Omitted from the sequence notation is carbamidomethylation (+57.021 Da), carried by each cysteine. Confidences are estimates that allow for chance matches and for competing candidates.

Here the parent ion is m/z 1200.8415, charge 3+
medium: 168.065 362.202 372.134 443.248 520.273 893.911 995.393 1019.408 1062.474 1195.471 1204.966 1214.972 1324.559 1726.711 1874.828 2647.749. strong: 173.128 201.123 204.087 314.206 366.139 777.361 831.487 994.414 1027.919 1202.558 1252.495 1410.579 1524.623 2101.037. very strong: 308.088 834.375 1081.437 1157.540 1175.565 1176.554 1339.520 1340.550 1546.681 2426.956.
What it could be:
1) SLLESEDCKLPCNPCATTNASGNSCGPCGTSQK (confidence 99%)
Mods: only the fixed ones
Chemical formula: C140H230N44O57S5
Calculated monoisotopic mass: 3599.5055 Da
Error: -0.8 ppm
Neutral mass: 3599.503 Da
Peak identities: 362.202 y3+; 520.273 y5+; 777.361 y7+; 834.375 y8+; 994.414 y9+; 1081.437 y10+; 1195.471 y11+; 1252.495 y12+; 1339.520 y13+; 1410.579 y14+; 1524.623 y15+; 1726.711 y17+; 1027.919 y20++; 201.123 b2+; 314.206 b3+; 443.248 b4+; 1062.474 b9+; 1175.565 b10+; 1546.681 b13+; 1874.828 b16+; 1019.408 y20-NH3++; 1204.966 y23-NH3++; 1157.540 b10-H2O+; 173.128 a2+; 372.134 internal PCN

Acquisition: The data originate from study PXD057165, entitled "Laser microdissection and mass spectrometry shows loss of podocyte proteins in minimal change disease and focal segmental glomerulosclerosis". Organism: Homo sapiens. Protein digestion was performed with trypsin. Tandem mass spectra were obtained on Q Exactive.